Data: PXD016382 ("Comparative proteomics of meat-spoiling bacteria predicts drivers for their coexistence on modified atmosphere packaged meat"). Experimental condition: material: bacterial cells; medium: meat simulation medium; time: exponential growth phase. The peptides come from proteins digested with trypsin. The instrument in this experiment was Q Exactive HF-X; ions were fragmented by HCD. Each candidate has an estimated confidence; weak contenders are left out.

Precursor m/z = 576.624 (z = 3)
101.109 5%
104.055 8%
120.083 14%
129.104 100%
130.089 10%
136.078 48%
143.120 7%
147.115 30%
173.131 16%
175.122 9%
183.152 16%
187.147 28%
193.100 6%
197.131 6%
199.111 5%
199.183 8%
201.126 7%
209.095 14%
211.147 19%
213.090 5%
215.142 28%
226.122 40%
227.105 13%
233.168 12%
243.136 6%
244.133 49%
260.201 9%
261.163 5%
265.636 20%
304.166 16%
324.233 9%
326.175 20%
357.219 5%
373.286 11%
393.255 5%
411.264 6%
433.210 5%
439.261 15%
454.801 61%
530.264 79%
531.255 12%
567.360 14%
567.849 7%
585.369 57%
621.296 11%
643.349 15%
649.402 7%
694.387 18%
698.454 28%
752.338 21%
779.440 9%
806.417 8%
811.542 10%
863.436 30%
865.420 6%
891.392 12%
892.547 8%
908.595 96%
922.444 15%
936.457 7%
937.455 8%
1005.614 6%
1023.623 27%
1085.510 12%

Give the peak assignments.
175.122 = y1; 304.166 = y2; 433.210 = y3; 530.264 = y4; 265.636 = y4²⁺; 643.349 = y5; 806.417 = y6; 863.436 = y7; 621.296 = b5; 752.338 = b6; 865.420 = b7; 922.444 = b8; 1085.510 = b9; 211.147 = b2-NH3; 326.175 = b3-NH3; 101.109 = a1; 104.055 = immonium M; 136.078 = immonium Y

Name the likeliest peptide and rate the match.
KVDYDMIGYLPEER
Assignment confidence: confident, 99%
Another precursor seems to contribute: KDPIIPDLIK/2 at m/z 576.36, with 147.115 = y1; 244.133 = b2; 260.201 = y2; 373.286 = y3; 567.360 = b5; 585.369 = y5; 698.454 = y6; 779.440 = b7; 811.542 = y7; 908.595 = y8; 1005.614 = b9; 1023.623 = y9